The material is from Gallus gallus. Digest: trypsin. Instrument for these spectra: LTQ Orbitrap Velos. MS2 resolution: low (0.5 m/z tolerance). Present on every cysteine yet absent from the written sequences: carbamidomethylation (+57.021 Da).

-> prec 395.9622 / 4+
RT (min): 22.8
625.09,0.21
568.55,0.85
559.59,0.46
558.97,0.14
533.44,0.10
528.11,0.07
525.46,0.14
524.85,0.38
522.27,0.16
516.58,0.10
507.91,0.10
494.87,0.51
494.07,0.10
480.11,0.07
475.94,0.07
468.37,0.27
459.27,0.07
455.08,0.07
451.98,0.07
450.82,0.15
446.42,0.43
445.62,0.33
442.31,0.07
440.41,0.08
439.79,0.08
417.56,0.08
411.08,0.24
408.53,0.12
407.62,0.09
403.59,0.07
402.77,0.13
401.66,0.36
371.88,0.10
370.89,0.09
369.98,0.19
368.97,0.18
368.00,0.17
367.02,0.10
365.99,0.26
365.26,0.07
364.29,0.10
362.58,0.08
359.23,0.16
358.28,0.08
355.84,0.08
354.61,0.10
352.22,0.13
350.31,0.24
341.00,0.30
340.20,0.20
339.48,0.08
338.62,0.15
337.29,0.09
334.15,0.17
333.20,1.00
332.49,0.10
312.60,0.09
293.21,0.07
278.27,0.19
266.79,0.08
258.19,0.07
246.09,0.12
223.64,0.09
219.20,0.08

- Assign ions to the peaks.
  246.09  y2
333.20  y3
352.22  y7++ or y10+++
401.66  y8++
439.79  b7++
446.42  y4
468.37  b8++
524.85  b9++
528.11  b4
533.44  y5
568.55  b10++

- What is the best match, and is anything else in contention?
  HFKDNHVGLSLSAR, high

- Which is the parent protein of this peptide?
  Orosomucoid 1 (ovoglycoprotein) (ORM1, A0A8V1AH71), residues 135 to 148; the same sequence is also encoded elsewhere (other genes: 1).

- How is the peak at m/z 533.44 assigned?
  For m/z 533.44, the assignment is y5: the last 5 residues (SLSAR), charge 1+.

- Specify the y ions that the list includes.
  y2, y3, y4, y5 and y8.